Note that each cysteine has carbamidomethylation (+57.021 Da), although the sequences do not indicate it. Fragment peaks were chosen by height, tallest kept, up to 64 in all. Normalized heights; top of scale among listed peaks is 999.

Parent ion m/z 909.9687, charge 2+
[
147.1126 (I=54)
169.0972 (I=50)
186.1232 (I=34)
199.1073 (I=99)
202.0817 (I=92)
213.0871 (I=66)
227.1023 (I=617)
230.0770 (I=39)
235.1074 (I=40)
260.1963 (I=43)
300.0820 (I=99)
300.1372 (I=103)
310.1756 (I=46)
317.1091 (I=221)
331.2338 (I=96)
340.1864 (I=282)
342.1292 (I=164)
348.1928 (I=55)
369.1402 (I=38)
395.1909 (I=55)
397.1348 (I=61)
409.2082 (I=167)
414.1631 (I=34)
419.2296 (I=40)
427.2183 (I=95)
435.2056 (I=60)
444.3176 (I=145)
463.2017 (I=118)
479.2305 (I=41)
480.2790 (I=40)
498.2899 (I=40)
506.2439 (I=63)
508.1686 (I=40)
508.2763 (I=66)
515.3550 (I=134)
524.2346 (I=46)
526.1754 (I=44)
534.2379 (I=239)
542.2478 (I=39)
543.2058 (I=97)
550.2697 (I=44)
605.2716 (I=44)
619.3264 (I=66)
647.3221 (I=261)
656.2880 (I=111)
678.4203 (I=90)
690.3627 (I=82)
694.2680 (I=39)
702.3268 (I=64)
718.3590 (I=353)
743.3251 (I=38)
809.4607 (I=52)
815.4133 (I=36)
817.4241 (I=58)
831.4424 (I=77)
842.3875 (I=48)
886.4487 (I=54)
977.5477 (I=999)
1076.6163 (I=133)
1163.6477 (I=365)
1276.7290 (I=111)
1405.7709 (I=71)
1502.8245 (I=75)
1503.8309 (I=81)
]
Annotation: y1 = 147.1126 | int. PA = 169.0972 | int. PE-CO = 199.1073 | b2 = 202.0817 | int. DP = 213.0871 | int. PE = 227.1023 | int. ND = 230.0770 | int. YA = 235.1074 | y2 = 260.1963 | b3-NH3 = 300.0820 | int. PAM = 300.1372 | b3 = 317.1091 | y3 = 331.2338 | int. PEL = 340.1864 | int. DPE = 342.1292 | int. YAL = 348.1928 | b4-NH3 = 397.1348 | b4 = 414.1631 | int. YALA = 419.2296 | int. PELS = 427.2183 | y4 = 444.3176 | int. PAMY = 463.2017 | int. MYAL = 479.2305 | y5 = 515.3550 | b5-NH3 = 526.1754 | int. PAMYA = 534.2379 | b5 = 543.2058 | int. PAMYAL = 647.3221 | b6 = 656.2880 | y6 = 678.4203 | b7 = 743.3251 | y7 = 809.4607 | b8 = 842.3875 | y9 = 977.5477 | y10 = 1076.6163 | y11 = 1163.6477 | y12 = 1276.7290 | y13 = 1405.7709 | y14 = 1502.8245 | y14 M+1 = 1503.8309
Likeliest peptide: SNDPELSVPAMYALALK
Chance of being right: 99%
Calculated mass: 1817.9233 Da
Mass error: -0.3 ppm
Share of listed intensity explained: 77%
Backbone bonds with an ion: 14 of 16
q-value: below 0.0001
Source protein: RagB/SusD domain protein (Fjoh_0184, A5FNK0)
Position in protein: 247-263
Neutral mass: 1817.923 Da
Residues the ladder does not order: S1-N2, P9-A10

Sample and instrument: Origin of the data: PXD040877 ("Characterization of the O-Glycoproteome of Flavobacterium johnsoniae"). The sample derives from Flavobacterium johnsoniae UW101. Conditions of this sample: strain: UW101; extract: SDS-PAGE gel bands, trypsin digest. Proteolytic enzyme: trypsin. Spectrometer: Orbitrap Fusion Lumos.